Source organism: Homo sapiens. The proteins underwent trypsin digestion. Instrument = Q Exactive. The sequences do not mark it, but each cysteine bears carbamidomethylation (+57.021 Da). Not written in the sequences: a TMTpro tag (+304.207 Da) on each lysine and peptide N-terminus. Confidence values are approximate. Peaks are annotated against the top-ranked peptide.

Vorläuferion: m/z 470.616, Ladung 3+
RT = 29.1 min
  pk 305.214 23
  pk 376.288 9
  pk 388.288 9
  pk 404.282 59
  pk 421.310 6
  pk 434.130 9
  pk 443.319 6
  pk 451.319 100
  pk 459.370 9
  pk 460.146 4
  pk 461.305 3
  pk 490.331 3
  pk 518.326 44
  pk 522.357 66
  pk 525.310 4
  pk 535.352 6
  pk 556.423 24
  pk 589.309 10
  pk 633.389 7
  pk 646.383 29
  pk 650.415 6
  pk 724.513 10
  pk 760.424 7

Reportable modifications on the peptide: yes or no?
None to report.

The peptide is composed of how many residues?
A total of 7 residues.

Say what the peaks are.
y1 at 451.32 | y2 at 522.36 | y3 at 650.42 | b1 at 404.28 | b2 at 518.33 | b3 at 646.38 | b4 at 760.42 | y3-17 at 633.39 | a1 at 376.29 | a2 at 490.33 | whole tag at 305.21

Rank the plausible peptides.
VNQNQAK - confident, 99%

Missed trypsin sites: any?
None were missed.

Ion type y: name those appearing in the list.
y1, y2 and y3.

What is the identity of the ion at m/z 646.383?
The ion at m/z 646.383 is b3, corresponding to the first 3 residues (VNQ), charge 1+.

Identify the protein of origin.
Sterol-4-alpha-carboxylate 3-dehydrogenase, decarboxylating (NSDHL, Q15738), residues 32 to 38.